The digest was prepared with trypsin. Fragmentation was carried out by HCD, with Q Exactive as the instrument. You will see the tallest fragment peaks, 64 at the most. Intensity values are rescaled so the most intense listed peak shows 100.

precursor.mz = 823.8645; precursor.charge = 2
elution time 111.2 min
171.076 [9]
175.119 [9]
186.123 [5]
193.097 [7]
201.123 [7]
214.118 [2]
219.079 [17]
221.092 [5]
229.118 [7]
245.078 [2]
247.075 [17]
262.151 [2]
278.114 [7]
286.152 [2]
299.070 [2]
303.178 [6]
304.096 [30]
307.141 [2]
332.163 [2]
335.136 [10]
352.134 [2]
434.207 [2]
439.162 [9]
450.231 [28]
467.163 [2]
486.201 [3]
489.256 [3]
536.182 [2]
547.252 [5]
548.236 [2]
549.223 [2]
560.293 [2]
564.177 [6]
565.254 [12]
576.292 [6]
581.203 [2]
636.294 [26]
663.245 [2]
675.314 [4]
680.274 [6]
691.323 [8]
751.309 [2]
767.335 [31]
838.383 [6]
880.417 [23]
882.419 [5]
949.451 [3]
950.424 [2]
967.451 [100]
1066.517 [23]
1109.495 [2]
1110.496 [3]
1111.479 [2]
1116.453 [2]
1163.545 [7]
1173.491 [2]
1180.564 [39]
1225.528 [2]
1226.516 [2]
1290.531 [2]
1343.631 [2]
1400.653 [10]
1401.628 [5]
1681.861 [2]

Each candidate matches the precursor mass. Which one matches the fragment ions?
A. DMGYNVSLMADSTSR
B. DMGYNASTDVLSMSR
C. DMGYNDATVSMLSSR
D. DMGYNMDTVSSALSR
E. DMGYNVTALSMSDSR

DMGYNVSLMADSTSR, labeled A.

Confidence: 99%
Fragment matches: 175.119 = y1, 186.123 = internal NV-CO, 193.097 = internal GY-CO, 201.123 = internal SL, 214.118 = internal NV, 219.079 = a2, 221.092 = internal GY, 247.075 = b2, 262.151 = y2, 278.114 = internal YN, 304.096 = b3, 332.163 = internal SLM, 335.136 = internal GYN, 352.134 = internal MGY, 434.207 = internal GYNV, 439.162 = a4, 450.231 = y4, 467.163 = b4, 547.252 = y5-H2O, 548.236 = y5-NH3, 564.177 = b5-NH3, 565.254 = y5, 581.203 = b5, 636.294 = y6, 663.245 = b6-NH3, 680.274 = b6, 767.335 = y7, 880.417 = y8, 949.451 = y9-H2O, 950.424 = y9-NH3, 967.451 = y9, 1066.517 = y10, 1163.545 = y11-NH3, 1180.564 = y11, 1343.631 = y12, 1400.653 = y13